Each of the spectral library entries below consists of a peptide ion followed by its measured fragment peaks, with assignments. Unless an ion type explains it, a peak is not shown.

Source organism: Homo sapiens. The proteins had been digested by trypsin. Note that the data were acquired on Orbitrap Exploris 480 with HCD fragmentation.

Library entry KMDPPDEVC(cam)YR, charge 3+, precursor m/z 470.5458
- 175.119	36 (y1+)
- 310.141	16 (DPP internal)
- 338.183	20 (y2+)
- 357.163	15 (b3-H2O+)
- 375.171	25 (b3+)
- 439.179	10 (PPDE internal)
- 472.223	28 (b4+)
- 498.213	100 (y3+)
- 597.282	38 (y4+)
- 684.305	25 (b6+)
- 708.314	13 (y5-H2O+)
- 726.323	20 (y5+)
- 813.343	33 (b7+)
- 841.344	20 (y6+)
Confidence in the match: 99%

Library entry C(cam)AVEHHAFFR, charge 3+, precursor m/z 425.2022
- 133.043	63 (a1+)
- 143.118	19 (AV-CO internal)
- 158.093	13 (y1-NH3+)
- 171.113	13 (AV internal)
- 175.119	80 (y1+)
- 204.081	78 (a2+)
- 232.076	25 (b2+)
- 249.099	11 (EH-H2O internal)
- 267.110	18 (EH internal)
- 305.163	12 (y2-NH3+)
- 322.189	13 (y2+)
- 331.146	15 (b3+)
- 339.180	68 (y5++)
- 366.178	13 (VEH internal)
- 407.710	67 (y6++)
- 419.200	11 (prec-H2O+++)
- 419.528	28 (prec-NH3+++)
- 463.225	34 (y7-H2O++)
- 469.259	46 (y3+)
- 472.230	34 (y7++)
- 521.765	37 (y8++)
- 540.294	100 (y4+)
- 557.285	39 (y9++)
- 677.353	81 (y5+)
- 814.414	18 (y6+)
- 943.461	10 (y7+)
Confidence in the match: 99%